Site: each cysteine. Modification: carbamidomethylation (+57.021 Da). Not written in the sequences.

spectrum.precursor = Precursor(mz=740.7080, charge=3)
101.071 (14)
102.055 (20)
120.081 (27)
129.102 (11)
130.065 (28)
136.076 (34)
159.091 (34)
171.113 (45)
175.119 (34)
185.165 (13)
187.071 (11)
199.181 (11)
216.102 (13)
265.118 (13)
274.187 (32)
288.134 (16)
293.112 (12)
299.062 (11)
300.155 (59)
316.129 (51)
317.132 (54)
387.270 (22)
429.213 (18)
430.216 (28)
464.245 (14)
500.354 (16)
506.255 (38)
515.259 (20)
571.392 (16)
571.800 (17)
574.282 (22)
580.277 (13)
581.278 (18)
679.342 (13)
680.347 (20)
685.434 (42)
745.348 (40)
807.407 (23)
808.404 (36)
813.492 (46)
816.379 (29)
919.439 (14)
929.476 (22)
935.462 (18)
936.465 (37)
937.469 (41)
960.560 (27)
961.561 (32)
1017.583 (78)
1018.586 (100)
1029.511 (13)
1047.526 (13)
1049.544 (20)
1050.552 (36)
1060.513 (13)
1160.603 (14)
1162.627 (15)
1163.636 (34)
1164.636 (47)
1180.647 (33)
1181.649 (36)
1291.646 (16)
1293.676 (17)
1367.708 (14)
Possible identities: {"RFNDLQATTLMLAGNPADSGK": "90%"}
Modifications: none
Formula: C94H154N28O32S
Calculated monoisotopic mass: 2219.1005 Da
Mass error: +0.8 ppm
Cleavages seen: 6 of 20
From protein: ESX-3 secretion system protein EccC3 (eccC3, P9WNA9)
Residues: 1261-1281
Species: Mycobacterium tuberculosis
Order not shown by the fragments: R1-T9, G14-N15, P16-K21
Annotation: 101.071 -> imm(Q); 120.081 -> imm(F); 129.102 -> y1-H2O; 515.259 -> b9-H2O++; 571.800 -> b10-H2O++; 574.282 -> y6; 679.342 -> y14-H2O++; 745.348 -> y8; 816.379 -> y9; 929.476 -> y10; 1029.511 -> b9-H2O; 1047.526 -> b9; 1060.513 -> y11; 1160.603 -> b10; 1291.646 -> b11
Likely also present: LGEYGFQNALIVR (2+, m/z 740.40): 171.113 -> b2; 175.119 -> y1; 274.187 -> y2; 300.155 -> b3; 387.270 -> y3; 500.354 -> y4; 571.392 -> y5; 685.434 -> y6; 813.492 -> y7; 960.560 -> y8; 1017.583 -> y9; 1180.647 -> y10

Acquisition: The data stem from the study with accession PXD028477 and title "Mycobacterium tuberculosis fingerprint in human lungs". The study covers Homo sapiens and Mycobacterium tuberculosis H37Rv. Sample details: material: exhaled breath condensate; extract: total protein, trypsin digest. Protease used: trypsin. Mass spectrometer: Q Exactive HF-X.